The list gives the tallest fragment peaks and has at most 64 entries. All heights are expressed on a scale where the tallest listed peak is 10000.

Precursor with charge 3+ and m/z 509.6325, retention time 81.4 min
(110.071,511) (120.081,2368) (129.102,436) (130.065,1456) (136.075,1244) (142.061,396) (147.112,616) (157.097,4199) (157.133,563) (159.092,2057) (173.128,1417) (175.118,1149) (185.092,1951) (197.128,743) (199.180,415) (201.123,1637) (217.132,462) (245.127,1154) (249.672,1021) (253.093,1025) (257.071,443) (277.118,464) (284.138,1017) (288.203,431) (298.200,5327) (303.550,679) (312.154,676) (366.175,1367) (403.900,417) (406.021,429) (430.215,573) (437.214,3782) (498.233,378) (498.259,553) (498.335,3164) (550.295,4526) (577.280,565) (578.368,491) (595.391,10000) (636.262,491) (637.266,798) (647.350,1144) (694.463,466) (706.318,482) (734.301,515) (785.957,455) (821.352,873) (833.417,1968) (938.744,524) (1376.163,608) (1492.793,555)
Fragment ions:
* 175.118 = y1 +R
* 288.203 = y2 +L
* 498.335 = y4 +PL
* 249.672 = y4²⁺
* 595.391 = y5 +P
* 298.200 = y5²⁺
* 694.463 = y6 +V
* 253.093 = b2 +DH
* 366.175 = b3 +L
* 437.214 = b4 +A
* 550.295 = b5 +L
* 647.350 = b6 +P
* 833.417 = b7 +W
* 578.368 = y5-NH3
* 197.128 = internal VP
* 284.138 = internal PW
* 110.071 = immonium H
* 159.092 = immonium W
Ranked matches:
- DHLALPWVPPLLR 0.99
Mods: none
Formula: C74H115N19O16
Explained intensity: 58%
Bonds covered: 10 of 12
Protein: Coiled-coil domain-containing protein 22 (CCDC22, Q1RMI8)
Protein positions: 136-148
Observed mass: 1525.876 Da

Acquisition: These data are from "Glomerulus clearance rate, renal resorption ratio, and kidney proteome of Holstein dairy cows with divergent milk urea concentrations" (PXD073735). Origin (species): Bos taurus. Sample conditions: strain: German Holstein; material: kidney cortex and medulla; medium: total mixed ration, 15% crude protein. Enzyme: trypsin. The data come from Q Exactive HF.